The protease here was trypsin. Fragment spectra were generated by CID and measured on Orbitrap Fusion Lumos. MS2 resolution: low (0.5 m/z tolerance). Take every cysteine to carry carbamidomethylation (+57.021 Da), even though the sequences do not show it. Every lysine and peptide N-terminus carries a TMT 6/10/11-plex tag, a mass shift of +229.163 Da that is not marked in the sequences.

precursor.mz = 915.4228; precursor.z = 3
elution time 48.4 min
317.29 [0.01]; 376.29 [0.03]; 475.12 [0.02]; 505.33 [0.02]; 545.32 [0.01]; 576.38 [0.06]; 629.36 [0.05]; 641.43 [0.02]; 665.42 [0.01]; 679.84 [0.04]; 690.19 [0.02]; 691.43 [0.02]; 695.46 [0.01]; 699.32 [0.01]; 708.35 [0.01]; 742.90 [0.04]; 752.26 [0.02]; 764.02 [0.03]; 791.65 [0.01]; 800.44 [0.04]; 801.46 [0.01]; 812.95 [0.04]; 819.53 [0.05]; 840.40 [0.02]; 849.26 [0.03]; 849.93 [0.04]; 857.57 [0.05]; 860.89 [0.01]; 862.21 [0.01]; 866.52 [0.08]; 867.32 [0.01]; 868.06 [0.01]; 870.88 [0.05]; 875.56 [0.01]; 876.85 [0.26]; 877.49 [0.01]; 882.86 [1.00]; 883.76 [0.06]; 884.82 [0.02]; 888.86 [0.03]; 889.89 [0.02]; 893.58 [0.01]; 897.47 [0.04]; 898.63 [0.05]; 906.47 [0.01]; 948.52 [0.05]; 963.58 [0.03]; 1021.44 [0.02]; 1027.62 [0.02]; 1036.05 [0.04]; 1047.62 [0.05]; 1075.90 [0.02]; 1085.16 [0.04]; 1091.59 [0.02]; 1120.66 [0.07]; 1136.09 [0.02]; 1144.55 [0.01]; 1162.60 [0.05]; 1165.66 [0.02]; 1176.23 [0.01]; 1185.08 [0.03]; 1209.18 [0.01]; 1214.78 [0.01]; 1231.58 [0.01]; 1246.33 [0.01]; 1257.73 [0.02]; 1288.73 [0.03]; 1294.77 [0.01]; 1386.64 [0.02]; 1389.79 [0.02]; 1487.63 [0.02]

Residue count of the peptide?
21 amino acid residues.

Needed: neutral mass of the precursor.
Take the m/z, subtract 1.00728, multiply what remains by 3, and you get 2743.247 Da.

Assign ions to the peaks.
y1 +K at 376.29, y3 +AE at 576.38, y4 +D at 691.43, y5 +Q at 819.53, y6 +E at 948.52, y7 +V at 1047.62, y8 +D at 1162.60, y10 +GS(ph) at 1386.64, y12(2+) +HT at 812.95, b10(2+) at 629.36, b11(2+) +T at 679.84, b16(2+) at 963.58, b18(2+) +QD at 1085.16, b20(2+) +AE at 1185.08, y10-98 at 1288.73, y12-98(2+) at 764.02, y18-18(2+) at 1091.59, y20-98(2+) at 1165.66, b13-98(2+) at 742.90, b14-98(2+) at 800.44, b18-98(2+) at 1036.05, precursor-98(3+) at 882.86

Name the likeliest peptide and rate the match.
SPMSTNSSVHTGS(ph)DVEQDAEK (prob. 98%)